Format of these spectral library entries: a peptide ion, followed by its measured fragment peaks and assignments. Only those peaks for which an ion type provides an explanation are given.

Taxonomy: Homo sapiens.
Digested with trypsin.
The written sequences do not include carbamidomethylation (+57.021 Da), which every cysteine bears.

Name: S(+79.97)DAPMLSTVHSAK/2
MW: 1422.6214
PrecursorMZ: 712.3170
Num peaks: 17
287.172 3 y3-H2O
354.067 6 b3
442.240 20 y4
484.179 5 b5-H3PO4
535.786 100 y10++
541.312 5 y5
562.800 4 y11-NH3++
571.302 7 y11++
582.162 7 b5
597.277 4 b6-H3PO4
624.349 4 y6-H2O
642.358 20 y6
663.329 70 precursor-H3PO4++
729.394 13 y7
842.472 19 y8
973.501 6 y9
1070.575 13 y10
Assignment confidence: near certain

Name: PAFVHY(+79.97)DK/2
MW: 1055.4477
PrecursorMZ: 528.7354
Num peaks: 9
316.165 18 b3
415.231 31 b4
505.172 44 y3
624.218 11 y4-H2O
642.228 100 y4
741.293 35 y5
888.360 33 y6
910.355 28 b7
959.401 29 y7
Assignment confidence: near certain